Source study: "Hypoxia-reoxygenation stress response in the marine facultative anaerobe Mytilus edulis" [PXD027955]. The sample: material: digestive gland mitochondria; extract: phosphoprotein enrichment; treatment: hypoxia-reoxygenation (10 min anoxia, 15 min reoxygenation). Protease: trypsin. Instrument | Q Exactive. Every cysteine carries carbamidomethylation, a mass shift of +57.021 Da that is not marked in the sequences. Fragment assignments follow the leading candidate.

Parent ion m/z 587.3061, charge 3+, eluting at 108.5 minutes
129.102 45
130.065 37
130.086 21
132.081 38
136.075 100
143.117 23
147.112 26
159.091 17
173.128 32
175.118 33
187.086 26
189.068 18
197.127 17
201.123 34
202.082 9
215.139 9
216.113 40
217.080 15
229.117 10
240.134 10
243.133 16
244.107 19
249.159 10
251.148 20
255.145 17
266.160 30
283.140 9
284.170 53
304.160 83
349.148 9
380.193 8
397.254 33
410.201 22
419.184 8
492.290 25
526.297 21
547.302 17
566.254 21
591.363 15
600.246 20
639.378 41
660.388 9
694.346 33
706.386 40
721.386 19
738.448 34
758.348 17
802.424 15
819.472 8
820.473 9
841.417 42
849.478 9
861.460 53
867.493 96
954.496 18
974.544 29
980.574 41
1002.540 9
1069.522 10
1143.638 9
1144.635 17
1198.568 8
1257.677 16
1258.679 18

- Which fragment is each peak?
  147.11 y1, 284.17 y2, 397.25 y3, 526.30 y4, 639.38 y5, 738.45 y6, 867.49 y7, 980.57 y8, 1143.64 y9, 1257.68 y10, 189.07 b2, 129.10 y1-H2O, 130.09 y1-NH3, 266.16 y2-H2O, 849.48 y7-H2O, 600.25 b7-NH3, 202.08 int GGS, 349.15 int ANY, 380.19 int ELH, 136.08 imm(Y), 1258.68 y10 M+1

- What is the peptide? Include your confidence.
  MGGSVANYIEVLELHK
Match confidence: confident, 99%

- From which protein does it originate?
  Glycerol-3-phosphate dehydrogenase (MEDL_36895, A0A8S3SQH3), residues 292 to 307.

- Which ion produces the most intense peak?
  m/z 136.075, ion imm(Y), the immonium ion of tyrosine.

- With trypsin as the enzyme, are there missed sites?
  No, none.

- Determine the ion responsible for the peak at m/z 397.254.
  What appears at m/z 397.254 is y3, namely the last 3 residues (LHK), charge 1+.